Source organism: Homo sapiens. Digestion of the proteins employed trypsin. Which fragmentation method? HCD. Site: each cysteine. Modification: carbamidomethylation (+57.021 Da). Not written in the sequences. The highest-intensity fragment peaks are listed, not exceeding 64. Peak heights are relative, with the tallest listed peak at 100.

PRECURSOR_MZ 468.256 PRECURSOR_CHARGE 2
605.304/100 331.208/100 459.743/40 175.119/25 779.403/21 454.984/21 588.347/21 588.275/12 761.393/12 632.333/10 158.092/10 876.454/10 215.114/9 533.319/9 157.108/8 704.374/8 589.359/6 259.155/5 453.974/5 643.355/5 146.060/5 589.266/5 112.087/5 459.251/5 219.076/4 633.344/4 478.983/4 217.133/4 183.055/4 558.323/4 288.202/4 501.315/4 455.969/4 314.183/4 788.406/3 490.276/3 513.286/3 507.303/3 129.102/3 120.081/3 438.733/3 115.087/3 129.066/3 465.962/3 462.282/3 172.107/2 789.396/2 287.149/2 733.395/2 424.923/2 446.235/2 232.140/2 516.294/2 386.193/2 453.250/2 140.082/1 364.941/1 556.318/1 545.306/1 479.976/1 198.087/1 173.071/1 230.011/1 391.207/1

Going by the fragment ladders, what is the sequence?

A neutral mass of 934.497 Da follows from the precursor at m/z 468.256 with charge 2+.

y series, read from the C-terminus, starting from water plus a proton (19.018):
y1 175.119: +156.101 = R
y2 232.140: +57.021 = G
y3 331.208: +99.068 = V
y4 446.235: +115.027 = D
y5 545.306: +99.071 = V
y6 632.333: +87.027 = S
y7 779.403: +147.070 = F
MH+ exceeds the last y ion by 156.10, corresponding to R

b series, N-terminal residue first, counted from a proton (1.007):
b? 391.207: +390.200 = an open gap
b? 490.276: +99.069 = V
b? 605.304: +115.028 = D
b? 704.374: +99.070 = V
b? 761.393: +57.019 = G
The last b ion falls 156.10 short of MH+ minus water, which corresponds to R

Spectrum assigned to RFSVDVGR (calc. 934.498 Da).

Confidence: 99%
Ions assigned:
b5	605.304
y3	331.208
p-NH3++	459.743
y1	175.119
y7	779.403
b5-NH3	588.275
b7	761.393
y6	632.333
y1-NH3	158.092
y2-NH3	215.114
y1-H2O	157.108
b6	704.374
imm. R-NH3	112.087
p-H2O++	459.251
y3-NH3	314.183
b4	490.276
imm. F	120.081
a4	462.282
b2-NH3	287.149
a7	733.395
y4	446.235
y2	232.140
y5	545.306
b3	391.207